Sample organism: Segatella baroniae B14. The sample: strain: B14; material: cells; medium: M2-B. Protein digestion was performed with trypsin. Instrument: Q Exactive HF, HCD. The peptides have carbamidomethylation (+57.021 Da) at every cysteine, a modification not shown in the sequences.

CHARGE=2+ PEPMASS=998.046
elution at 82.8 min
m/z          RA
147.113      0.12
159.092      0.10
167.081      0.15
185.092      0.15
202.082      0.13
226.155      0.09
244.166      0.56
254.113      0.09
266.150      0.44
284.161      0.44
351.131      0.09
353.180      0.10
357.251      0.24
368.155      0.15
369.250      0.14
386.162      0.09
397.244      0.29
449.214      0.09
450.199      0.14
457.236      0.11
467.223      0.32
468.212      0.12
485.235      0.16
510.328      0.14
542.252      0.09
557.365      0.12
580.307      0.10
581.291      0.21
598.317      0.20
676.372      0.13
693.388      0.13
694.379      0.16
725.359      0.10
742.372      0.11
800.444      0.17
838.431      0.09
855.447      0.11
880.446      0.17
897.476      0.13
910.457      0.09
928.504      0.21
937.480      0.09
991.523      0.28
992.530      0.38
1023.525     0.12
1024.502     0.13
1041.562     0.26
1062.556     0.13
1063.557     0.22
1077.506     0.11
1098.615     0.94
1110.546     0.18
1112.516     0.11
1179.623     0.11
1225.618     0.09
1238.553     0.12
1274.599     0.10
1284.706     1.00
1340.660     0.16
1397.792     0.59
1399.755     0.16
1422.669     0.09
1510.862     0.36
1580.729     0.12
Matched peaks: 147.113 = y(1) | 159.092 = imm(W) | 167.081 = int(SP-H2O) | 185.092 = int(SP) | 202.082 = b(2) | 226.155 = y(2)-H2O | 244.166 = y(2) | 266.150 = int(PSV-H2O) | 284.161 = int(PSV) | 357.251 = y(3) | 368.155 = b(4)-H2O | 386.162 = b(4) | 397.244 = int(PSVI) | 467.223 = b(5)-H2O | 468.212 = b(5)-NH3 | 485.235 = b(5) | 510.328 = int(PSVIL) | 557.365 = y(5) | 580.307 = b(6)-H2O | 581.291 = b(6)-NH3 | 598.317 = b(6) | 693.388 = b(7)-H2O | 694.379 = b(7)-NH3 | 800.444 = y(7) | 880.446 = b(8)-NH3 | 897.476 = b(8) | 928.504 = y(8) | 937.480 = b(9)-NH3 | 1098.615 = y(10) | 1284.706 = y(11) | 1397.792 = y(12) | 1510.862 = y(13)
Likeliest peptide: NSPSVILWGLQNESILPK
Est. probability: 0.99
Molecular formula: C91H147N23O27
Theoretical neutral mass: 1994.0837 Da
Intensity explained: 66%
Bonds covered: 12 of 17
From protein: Beta-galactosidase (PBR_1223, D8DV23)
Protein positions: 771-788
Residues whose order the peaks leave open: N1-S2, P3-S4, G9-L10, N12-E13, S14-I15